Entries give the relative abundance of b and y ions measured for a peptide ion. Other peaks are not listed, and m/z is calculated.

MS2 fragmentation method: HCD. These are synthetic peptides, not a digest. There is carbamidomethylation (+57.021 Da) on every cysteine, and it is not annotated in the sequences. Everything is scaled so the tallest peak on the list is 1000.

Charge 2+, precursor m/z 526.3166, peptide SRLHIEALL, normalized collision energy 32
132.102,50 y_1
244.140,10 b_2
245.186,80 y_2
247.645,40 b_4^2+
304.187,90 b_5^2+
368.709,650 b_6^2+
404.227,1000 b_7^2+
460.769,70 b_8^2+
494.283,310 b_4
607.367,70 b_5
736.410,170 b_6
807.447,300 b_7
920.531,70 b_8

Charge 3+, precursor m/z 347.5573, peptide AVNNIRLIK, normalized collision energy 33
147.113,1000 y_1
171.113,230 b_2
260.197,130 y_2
373.281,70 y_3
378.758,90 y_6^2+
435.780,160 y_7^2+
485.314,60 y_8^2+
529.382,290 y_4
642.466,420 y_5
756.509,440 y_6
870.552,270 y_7

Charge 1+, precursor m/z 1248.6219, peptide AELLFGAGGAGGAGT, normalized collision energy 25
305.146,10 y_4
314.171,60 b_3
362.167,40 y_5
427.255,90 b_4
433.204,40 y_6
490.226,120 y_7
547.247,690 y_8
574.324,120 b_5
618.284,320 y_9
631.345,110 b_6
675.306,1000 y_10
702.382,370 b_7
759.404,290 b_8
816.425,340 b_9
822.374,630 y_11
887.462,700 b_10
935.458,230 y_12
944.484,280 b_11
1001.505,330 b_12
1048.542,130 y_13
1072.542,780 b_13
1129.564,290 b_14

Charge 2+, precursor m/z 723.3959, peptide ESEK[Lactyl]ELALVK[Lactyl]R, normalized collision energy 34
175.119,399 y_1
217.082,66 b_2
346.124,28 b_3
375.235,317 y_2
474.303,397 y_3
546.241,56 b_4
550.837,29 y_8^2+
587.388,523 y_4
658.425,1000 y_5
675.283,25 b_5
771.509,931 y_6
788.367,21 b_6
900.551,993 y_7
1100.667,323 y_8
1229.710,66 y_9

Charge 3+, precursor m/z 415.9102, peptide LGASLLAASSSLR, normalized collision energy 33
171.113,466 b_2
175.119,419 y_1
242.150,125 b_3
288.203,15 y_2
329.182,23 b_4
538.309,18 y_11^2+
549.299,18 y_5
566.820,62 y_12^2+
620.336,1000 y_6